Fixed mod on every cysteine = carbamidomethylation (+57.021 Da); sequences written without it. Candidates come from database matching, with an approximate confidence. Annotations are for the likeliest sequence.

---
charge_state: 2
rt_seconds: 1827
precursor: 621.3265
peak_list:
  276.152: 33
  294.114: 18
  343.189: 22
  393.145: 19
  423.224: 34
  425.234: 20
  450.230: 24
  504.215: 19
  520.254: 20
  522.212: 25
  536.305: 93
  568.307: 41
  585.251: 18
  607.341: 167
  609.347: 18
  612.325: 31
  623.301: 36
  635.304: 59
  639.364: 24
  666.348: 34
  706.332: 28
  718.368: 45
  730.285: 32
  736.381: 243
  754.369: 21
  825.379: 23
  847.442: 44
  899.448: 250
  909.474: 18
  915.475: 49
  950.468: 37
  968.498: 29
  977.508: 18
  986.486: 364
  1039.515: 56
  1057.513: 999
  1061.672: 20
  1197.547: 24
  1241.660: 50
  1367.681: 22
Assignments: {"276.15": "y2", "423.22": "y3", "536.31": "y4", "607.34": "y5", "736.38": "y6", "899.45": "y7", "450.23": "y7²⁺", "986.49": "y8", "1057.51": "y9", "343.19": "b4", "635.30": "b6", "706.33": "b7", "718.37": "y6-H2O", "1039.52": "y9-H2O", "520.25": "y9-H2O²⁺", "612.33": "prec-H2O²⁺"}
Suggested sequence: AIASYEAIFEK [0.90]
Modified residues: none; Formula: C58H88N12O18; Mass error: +3.6 ppm; Intensity explained: 79%; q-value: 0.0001; Protein match: PCI domain-containing protein (PDIGIT_LOCUS4688, A0A9W4U8H1); Protein positions: 155-165; Organism: Periconia digitata

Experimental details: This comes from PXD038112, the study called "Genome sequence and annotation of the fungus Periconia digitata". This sample is of Periconia digitata origin. Sample details: strain: Y3 (CNCM I-4278); material: mycelium. The proteins were cleaved with trypsin. Instrument of acquisition: timsTOF Pro.